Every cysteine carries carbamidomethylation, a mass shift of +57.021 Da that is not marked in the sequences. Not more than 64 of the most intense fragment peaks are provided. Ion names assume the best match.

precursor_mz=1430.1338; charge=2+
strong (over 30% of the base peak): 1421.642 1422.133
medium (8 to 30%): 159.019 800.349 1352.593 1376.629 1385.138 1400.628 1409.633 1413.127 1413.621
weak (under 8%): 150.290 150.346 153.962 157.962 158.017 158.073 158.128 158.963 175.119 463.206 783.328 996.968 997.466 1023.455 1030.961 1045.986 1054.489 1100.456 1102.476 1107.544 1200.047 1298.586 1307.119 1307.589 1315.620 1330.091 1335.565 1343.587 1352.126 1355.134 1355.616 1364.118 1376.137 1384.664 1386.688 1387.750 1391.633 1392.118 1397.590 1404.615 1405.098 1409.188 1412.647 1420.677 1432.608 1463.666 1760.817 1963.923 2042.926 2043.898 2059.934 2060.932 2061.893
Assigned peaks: y_6 (800.349), y_9 (1100.456), y_3 (463.206), b_8 (1023.455), y_16^2 isotope (997.466), b_17 (2059.934), y_12 (1397.590), y_1 (175.119), y_16^2 (996.968), y_6-NH3 (783.328)
Proposed sequence: CAPFYNNRPWRPAEGQDAHECQR
Certainty: 0.90
PTMs: only the fixed ones
Theoretical neutral mass: 2858.2514 Da
Precursor error: +0.6 ppm
Bonds covered: 7 of 22
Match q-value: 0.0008
Protein's organism: Homo sapiens
Order not fixed by the main ion series: C1-N7, P9-R11, P12-E14, G15-D17, A18-E20, C21-Q22

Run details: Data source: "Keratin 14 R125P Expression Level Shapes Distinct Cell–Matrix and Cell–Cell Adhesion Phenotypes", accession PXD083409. The origin of the sample is Homo sapiens. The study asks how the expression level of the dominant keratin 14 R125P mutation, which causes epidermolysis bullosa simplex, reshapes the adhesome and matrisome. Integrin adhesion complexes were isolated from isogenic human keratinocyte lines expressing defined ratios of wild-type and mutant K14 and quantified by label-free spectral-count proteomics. Conditions of this sample: material: integrin adhesion complexes from keratinocytes; time: 72 h culture; extract: DTBP-crosslinked integrin adhesion complex isolation, in-gel trypsin digestion. Digested with trypsin. The peptides were measured on Q Exactive HF.